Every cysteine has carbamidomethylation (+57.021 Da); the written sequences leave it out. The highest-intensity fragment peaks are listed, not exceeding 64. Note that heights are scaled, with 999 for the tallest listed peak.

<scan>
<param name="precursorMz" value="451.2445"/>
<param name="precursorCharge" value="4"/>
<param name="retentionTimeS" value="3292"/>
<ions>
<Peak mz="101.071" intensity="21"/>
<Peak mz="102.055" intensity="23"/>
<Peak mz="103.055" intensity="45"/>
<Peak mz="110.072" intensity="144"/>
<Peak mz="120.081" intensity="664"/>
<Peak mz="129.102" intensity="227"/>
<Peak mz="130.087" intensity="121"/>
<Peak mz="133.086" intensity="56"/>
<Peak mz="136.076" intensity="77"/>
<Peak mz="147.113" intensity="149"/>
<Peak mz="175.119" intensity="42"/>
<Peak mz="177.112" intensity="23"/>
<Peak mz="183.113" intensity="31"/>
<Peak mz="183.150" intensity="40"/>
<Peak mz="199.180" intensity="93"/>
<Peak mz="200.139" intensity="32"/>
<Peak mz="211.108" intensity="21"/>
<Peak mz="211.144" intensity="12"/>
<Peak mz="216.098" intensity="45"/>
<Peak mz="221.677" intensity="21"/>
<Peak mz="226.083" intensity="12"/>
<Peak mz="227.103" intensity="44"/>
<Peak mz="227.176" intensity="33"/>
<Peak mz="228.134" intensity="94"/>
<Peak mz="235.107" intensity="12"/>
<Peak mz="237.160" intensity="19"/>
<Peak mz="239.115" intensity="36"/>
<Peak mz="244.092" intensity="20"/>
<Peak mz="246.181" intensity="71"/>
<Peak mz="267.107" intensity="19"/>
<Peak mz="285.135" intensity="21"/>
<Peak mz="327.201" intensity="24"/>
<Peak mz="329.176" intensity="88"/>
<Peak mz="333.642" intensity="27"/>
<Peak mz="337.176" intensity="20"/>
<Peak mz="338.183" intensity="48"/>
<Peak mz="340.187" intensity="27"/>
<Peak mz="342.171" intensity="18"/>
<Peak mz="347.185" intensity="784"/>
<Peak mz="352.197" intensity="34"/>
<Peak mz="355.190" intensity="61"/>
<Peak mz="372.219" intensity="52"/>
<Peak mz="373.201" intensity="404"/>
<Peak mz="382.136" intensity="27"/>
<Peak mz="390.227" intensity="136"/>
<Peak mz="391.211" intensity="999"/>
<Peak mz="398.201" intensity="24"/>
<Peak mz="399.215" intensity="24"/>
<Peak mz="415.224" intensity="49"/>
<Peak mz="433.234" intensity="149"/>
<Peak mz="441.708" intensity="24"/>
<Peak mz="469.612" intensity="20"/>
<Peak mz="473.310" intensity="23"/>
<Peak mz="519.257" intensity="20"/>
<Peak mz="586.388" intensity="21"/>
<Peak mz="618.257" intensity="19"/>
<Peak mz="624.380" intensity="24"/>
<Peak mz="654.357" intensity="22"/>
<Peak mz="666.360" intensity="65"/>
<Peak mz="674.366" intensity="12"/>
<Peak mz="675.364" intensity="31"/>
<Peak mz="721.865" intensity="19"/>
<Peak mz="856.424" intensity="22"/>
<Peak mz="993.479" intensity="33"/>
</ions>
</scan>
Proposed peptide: ILN[+0.9840]EPLKHSDFFNVK
Assignment confidence: strong, 90%
Competing matches: ILNEPLKHSDFFNVK via the M+1 peak - very weak, 10%
Either deamidation, or the instrument picked a heavier isotope.
Mods: deamidation on N3
Molecular formula: C84H128N20O24
Calculated mass: 1800.9410 Da
Cleavages seen: 8 of 14
From protein: Small ribosomal subunit protein uS2m (MRPS2, Q9Y399)
Location: 62-76
Ions assigned (best match): 147.11 y1; 246.18 y2; 654.36 y5; 856.42 y7; 993.48 y8; 666.36 y11^2; 227.18 b2; 721.87 b12^2; 129.10 y1-H2O; 130.09 y1-NH3; 199.18 a2; 340.19 EPL internal; 102.06 E immonium; 110.07 H immonium; 120.08 F immonium

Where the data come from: The sample material stems from Homo sapiens. Recorded for this sample: material: liver tissue; method: LC-MS/MS, Q Exactive HF. Proteins were proteolysed with trypsin. The peptide ions were fragmented by HCD.